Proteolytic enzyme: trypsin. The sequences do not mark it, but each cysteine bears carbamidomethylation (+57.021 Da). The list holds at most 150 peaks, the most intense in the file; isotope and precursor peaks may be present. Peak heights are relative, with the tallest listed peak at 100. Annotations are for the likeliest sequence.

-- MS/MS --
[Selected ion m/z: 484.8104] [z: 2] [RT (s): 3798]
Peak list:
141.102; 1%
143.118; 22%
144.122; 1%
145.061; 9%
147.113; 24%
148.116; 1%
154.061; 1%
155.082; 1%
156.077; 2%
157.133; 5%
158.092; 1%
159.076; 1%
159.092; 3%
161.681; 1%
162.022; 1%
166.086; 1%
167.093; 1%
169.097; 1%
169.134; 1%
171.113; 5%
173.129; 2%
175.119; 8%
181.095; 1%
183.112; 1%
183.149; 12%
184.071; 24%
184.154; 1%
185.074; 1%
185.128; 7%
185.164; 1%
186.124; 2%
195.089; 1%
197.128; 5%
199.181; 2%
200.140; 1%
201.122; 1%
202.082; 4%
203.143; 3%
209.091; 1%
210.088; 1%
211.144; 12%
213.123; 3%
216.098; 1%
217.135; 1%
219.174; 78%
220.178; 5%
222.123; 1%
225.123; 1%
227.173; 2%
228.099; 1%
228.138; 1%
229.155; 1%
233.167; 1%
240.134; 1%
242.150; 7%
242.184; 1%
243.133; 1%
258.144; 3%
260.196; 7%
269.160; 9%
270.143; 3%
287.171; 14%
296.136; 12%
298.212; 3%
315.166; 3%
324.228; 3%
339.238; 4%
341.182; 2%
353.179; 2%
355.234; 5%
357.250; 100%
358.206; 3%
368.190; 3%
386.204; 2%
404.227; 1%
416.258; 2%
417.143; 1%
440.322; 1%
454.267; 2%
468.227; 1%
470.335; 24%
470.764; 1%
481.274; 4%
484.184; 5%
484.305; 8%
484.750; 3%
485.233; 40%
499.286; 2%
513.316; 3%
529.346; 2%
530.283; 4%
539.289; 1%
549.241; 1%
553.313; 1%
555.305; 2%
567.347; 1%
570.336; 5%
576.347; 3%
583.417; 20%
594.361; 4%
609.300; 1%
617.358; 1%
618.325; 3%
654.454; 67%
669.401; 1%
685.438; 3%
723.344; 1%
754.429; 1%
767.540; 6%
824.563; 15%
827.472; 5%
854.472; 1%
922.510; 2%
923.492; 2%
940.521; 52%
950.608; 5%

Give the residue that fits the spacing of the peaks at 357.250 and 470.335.
The match is leucine or isoleucine (L/I): gap 113.085, residue mass 113.084.

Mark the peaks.
  147.113 y(1) +K
  260.196 y(2) +L
  357.250 y(3) +P
  470.335 y(4) +L
  583.417 y(5) +L
  654.454 y(6) +A
  767.540 y(7) +L
  824.563 y(8) +G
  145.061 b(2) +GS
  202.082 b(3) +G
  315.166 b(4) +L
  386.204 b(5) +A
  499.286 b(6) +L
  242.184 y(2)-H2O
  339.238 y(3)-H2O
  184.071 b(3)-H2O
  368.190 b(5)-H2O
  481.274 b(6)-H2O
  594.361 b(7)-H2O
  287.171 a(4)
  358.206 a(5)
  143.118 GL-CO internal
  157.133 LA-CO internal
  171.113 GL internal
  183.149 LP-CO internal
  185.128 LA internal
  199.181 LL-CO internal
  211.144 LP internal
  227.173 LL internal
  240.134 SGL-H2O internal
  242.150 GLA internal
  258.144 SGL internal
  298.212 LAL internal
  324.228 LLP internal
  355.234 GLAL internal
  144.122 GL-CO internal M+1
  148.116 y(1) M+1
  184.154 LP-CO internal M+1
  185.074 b(3)-H2O M+1

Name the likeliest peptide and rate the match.
  GSGLALLPLK (confident)

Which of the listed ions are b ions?
b2, b3, b4, b5 and b6.